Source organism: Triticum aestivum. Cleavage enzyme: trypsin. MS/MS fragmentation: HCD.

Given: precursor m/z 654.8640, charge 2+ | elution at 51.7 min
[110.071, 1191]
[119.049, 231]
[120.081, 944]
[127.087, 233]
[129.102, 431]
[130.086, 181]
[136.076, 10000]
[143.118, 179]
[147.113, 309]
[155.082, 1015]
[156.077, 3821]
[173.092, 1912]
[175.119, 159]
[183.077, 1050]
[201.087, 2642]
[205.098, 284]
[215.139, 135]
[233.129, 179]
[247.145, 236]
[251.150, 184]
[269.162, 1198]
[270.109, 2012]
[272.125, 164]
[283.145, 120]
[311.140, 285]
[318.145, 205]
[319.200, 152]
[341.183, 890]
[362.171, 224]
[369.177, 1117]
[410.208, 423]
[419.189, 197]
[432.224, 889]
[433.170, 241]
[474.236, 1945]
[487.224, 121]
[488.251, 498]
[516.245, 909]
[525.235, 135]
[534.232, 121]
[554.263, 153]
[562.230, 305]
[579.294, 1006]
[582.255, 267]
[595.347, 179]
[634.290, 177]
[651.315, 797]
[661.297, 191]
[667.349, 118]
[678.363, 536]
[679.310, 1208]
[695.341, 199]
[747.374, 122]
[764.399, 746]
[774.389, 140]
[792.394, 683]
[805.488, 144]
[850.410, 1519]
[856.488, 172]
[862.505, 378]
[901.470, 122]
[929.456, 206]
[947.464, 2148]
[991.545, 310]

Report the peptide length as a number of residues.
12 residues.

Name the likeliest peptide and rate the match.
FGIEGPIYLTAK (firm)

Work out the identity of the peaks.
147.113 -> y1 | 319.200 -> y3 | 595.347 -> y5 | 805.488 -> y7 | 862.505 -> y8 | 991.545 -> y9 | 205.098 -> b2 | 129.102 -> y1-H2O | 130.086 -> y1-NH3 | 120.081 -> imm(F) | 136.076 -> imm(Y)